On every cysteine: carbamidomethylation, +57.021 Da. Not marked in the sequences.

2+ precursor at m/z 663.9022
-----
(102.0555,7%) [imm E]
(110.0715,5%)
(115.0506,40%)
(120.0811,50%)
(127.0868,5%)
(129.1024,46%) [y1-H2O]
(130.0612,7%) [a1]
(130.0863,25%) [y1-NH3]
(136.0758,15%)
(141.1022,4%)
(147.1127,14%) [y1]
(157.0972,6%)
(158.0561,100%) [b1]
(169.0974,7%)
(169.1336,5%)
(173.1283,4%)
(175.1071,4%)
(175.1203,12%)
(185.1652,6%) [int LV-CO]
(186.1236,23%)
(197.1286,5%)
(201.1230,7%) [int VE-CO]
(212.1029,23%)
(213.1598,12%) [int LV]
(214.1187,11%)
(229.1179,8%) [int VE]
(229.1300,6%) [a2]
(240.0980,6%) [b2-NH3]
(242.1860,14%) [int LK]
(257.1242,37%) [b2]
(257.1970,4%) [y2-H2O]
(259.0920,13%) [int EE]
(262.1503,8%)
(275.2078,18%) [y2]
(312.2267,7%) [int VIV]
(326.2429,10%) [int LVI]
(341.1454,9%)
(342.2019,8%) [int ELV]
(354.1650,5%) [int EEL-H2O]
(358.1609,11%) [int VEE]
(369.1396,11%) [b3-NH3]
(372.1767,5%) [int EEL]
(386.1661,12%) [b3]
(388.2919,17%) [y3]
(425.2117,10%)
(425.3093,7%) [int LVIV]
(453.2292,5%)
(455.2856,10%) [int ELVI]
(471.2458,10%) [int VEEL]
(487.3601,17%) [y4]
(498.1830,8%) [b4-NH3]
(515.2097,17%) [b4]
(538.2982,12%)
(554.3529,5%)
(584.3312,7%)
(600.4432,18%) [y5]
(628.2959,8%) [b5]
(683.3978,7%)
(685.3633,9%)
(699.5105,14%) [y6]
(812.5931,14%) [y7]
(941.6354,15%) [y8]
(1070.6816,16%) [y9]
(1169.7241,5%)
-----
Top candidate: [Carbamyl]-NVEELVIVLKK
Confidence in the match: 99%
Molecular formula: C60H107N15O18
Calculated mass: 1325.7919 Da
Explained intensity: 66%
Source protein: Coatomer subunit beta (COPB1, P53618)
Position in protein: 352-362
Observed mass: 1325.790 Da

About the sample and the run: Sampled organism(s): Homo sapiens. The protein sample was treated with trypsin for digestion. For these spectra the fragmentation method was HCD.